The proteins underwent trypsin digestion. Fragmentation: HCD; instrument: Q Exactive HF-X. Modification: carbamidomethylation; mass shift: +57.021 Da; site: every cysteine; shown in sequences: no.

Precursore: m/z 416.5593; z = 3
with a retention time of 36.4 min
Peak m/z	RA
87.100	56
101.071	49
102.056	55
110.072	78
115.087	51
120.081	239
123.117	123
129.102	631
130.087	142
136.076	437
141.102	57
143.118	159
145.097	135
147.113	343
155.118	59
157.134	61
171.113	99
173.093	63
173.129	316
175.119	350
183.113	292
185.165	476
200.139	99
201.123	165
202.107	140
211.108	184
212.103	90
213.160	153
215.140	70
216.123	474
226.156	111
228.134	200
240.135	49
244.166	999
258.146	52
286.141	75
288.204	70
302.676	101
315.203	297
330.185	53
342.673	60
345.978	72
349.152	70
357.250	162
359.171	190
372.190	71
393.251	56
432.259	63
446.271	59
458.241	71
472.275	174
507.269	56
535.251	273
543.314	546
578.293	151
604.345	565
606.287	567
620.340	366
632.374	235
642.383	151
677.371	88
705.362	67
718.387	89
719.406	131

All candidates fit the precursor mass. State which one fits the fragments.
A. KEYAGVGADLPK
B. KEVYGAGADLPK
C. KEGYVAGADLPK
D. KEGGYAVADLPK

D = KEGGYAVADLPK.

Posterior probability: 99%
Annotation: 147.113 y1 +K, 244.166 y2 +P, 357.250 y3 +L, 472.275 y4 +D, 543.314 y5 +A, 642.383 y6 +V, 258.146 b2 +KE, 372.190 b4 +GG, 535.251 b5 +Y, 606.287 b6 +A, 705.362 b7 +V, 129.102 y1-H2O, 130.087 y1-NH3, 226.156 y2-H2O, 240.135 b2-H2O, 578.293 a6, 286.141 VAD internal, 349.152 GGYA internal, 102.056 imm(E), 136.076 imm(Y)